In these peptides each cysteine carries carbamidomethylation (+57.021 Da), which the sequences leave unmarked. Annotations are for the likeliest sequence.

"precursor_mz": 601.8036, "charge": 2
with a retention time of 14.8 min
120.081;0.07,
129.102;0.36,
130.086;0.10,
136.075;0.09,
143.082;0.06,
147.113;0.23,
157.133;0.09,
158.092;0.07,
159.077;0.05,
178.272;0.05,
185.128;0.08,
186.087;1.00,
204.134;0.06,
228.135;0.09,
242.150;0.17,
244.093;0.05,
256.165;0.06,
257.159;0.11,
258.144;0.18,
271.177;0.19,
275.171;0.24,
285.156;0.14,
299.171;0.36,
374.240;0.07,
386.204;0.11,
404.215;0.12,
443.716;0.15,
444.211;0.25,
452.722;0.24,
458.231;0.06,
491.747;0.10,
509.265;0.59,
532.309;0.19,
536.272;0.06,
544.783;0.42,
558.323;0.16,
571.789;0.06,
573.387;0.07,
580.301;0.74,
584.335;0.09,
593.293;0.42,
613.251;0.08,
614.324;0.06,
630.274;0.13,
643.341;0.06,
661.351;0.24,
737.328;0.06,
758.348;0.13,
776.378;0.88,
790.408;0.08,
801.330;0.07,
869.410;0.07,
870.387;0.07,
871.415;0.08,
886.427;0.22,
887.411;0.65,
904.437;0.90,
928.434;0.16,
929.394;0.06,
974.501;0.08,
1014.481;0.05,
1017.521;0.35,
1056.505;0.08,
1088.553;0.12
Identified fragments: y1 at 147.113, y2 at 275.171, y3 at 404.215, y4 at 532.309, y5 at 661.351, y6 at 776.378, y7 at 904.437, y7++ at 452.722, y8 at 1017.521, y8++ at 509.265, y9 at 1088.553, y9++ at 544.783, b2 at 186.087, b3 at 299.171, b8 at 928.434, b9 at 1056.505, y1-H2O at 129.102, y1-NH3 at 130.086, y2-H2O at 257.159, y2-NH3 at 258.144, y3-H2O at 386.204, y5-H2O at 643.341, y7-H2O at 886.427, y7-NH3 at 887.411, y7-H2O++ at 443.716, y7-NH3++ at 444.211, y9-NH3++ at 536.272, a2 at 158.092, a3 at 271.177, parent-NH3++ at 593.293, int AL-CO at 157.133, int AL at 185.128, int LQ at 242.150, int QD at 244.093
Call: [Carbamyl]-AALQDEKEQK
Estimated confidence: 90%
Formula: C49H83N15O20; Intensity explained: 75%; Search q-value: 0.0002; Protein's organism: Mus musculus; Order not shown by the fragments: none

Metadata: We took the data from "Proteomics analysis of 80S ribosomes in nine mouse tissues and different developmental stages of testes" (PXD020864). The biological material was derived from Mus musculus. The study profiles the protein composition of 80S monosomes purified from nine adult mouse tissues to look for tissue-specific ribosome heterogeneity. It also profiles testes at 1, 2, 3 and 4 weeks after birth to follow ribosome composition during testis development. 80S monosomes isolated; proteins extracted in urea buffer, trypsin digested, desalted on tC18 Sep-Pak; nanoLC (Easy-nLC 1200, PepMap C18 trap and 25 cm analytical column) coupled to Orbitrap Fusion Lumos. Recorded for this sample: material: kidney; time: adult; extract: 80S ribosome (monosome) proteins. Cleavage enzyme: trypsin. Instrument used: Orbitrap Fusion Lumos. Fragmentation used: HCD.